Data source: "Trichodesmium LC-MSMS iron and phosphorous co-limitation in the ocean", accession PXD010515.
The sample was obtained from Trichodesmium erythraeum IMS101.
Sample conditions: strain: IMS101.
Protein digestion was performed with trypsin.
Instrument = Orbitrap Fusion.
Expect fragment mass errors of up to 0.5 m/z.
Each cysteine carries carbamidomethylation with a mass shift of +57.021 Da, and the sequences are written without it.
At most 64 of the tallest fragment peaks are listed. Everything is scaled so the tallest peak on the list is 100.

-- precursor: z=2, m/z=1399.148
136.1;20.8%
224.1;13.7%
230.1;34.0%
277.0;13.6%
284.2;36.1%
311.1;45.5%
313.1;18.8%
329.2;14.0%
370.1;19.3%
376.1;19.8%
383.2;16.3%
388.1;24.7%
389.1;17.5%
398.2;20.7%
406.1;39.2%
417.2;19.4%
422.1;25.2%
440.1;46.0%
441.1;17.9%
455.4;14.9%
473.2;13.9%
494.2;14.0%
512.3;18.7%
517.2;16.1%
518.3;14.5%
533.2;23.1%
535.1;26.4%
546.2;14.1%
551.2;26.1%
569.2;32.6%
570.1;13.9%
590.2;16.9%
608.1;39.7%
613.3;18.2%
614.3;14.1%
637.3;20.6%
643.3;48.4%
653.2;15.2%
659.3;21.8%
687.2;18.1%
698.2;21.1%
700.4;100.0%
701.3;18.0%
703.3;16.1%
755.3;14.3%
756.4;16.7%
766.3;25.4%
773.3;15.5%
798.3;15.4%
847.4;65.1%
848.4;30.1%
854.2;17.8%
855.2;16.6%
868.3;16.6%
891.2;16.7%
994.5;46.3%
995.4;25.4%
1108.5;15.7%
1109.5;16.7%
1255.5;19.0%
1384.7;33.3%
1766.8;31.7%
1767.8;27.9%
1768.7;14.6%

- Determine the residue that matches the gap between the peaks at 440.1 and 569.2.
  The peaks are 129.1 apart, matching glutamate (E) with residue mass 129.0.

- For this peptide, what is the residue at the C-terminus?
  K = lysine.

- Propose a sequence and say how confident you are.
  - YM(+15.99)EEEYGIPWVEFNFFGPSQIAK, probability 99%

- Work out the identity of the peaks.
  546.2 (y5) | 643.3 (y6) | 700.4 (y7) | 847.4 (y8) | 994.5 (y9) | 1108.5 (y10) | 1255.5 (y11) | 1384.7 (y12) | 1766.8 (y15) | 311.1 (b2) | 440.1 (b3) | 569.2 (b4) | 698.2 (b5) | 422.1 (b3-H2O) | 551.2 (b4-H2O) | 441.1 (b3 isotope) | 570.1 (b4 isotope) | 701.3 (y7 isotope) | 848.4 (y8 isotope) | 995.4 (y9 isotope) | 1767.8 (y15 isotope)

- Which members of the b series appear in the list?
  b2, b3, b4 and b5.

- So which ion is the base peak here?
  The peak at m/z 700.4 is y7: the last 7 residues (GPSQIAK), charge 1+.

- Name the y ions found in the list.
  y5, y6, y7, y8, y9, y10, y11, y12 and y15.